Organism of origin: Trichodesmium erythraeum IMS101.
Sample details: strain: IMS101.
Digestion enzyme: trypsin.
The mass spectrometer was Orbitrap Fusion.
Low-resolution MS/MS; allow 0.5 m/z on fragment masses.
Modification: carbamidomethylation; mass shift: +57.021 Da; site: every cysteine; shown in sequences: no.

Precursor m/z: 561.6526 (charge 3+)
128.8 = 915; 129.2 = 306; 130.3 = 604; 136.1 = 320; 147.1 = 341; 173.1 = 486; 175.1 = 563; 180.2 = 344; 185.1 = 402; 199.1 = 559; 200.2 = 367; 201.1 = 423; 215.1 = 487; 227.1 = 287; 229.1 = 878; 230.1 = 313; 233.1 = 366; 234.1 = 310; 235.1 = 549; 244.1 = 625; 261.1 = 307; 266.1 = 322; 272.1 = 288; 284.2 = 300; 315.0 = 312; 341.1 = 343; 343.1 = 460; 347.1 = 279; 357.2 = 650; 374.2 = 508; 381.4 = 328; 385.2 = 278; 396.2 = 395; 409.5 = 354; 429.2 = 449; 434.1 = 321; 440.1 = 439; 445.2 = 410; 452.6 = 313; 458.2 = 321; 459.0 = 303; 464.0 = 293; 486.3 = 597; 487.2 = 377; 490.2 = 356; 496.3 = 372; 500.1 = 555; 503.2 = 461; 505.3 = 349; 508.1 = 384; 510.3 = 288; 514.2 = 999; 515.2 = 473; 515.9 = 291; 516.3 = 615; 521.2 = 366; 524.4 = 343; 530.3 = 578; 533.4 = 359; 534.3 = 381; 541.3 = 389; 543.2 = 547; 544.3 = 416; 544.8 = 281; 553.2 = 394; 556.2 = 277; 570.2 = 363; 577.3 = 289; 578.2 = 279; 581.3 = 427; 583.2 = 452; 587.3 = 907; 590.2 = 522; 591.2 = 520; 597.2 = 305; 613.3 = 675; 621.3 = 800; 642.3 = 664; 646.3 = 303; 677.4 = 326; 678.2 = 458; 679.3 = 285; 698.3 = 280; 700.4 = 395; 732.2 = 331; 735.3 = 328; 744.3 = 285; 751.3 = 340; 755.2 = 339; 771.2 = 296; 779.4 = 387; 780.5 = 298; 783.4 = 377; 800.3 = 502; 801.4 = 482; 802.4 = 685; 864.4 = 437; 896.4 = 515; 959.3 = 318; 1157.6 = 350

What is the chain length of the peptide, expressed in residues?
It contains 15 residues.

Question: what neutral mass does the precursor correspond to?
That works out to 1681.936 Da: (m/z − 1.00728) × 3.

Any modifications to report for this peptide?
None.

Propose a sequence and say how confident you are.
#1 NNLALENLTITPNKK	confident, 99%

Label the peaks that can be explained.
587.3 y5, 229.1 b2, 486.3 y4, 201.1 a2, 700.4 y6, 1157.6 y10, 147.1 y1, 385.2 b7++ or a4

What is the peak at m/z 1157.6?
m/z 1157.6 is y10: the last 10 residues (ENLTITPNKK), charge 1+.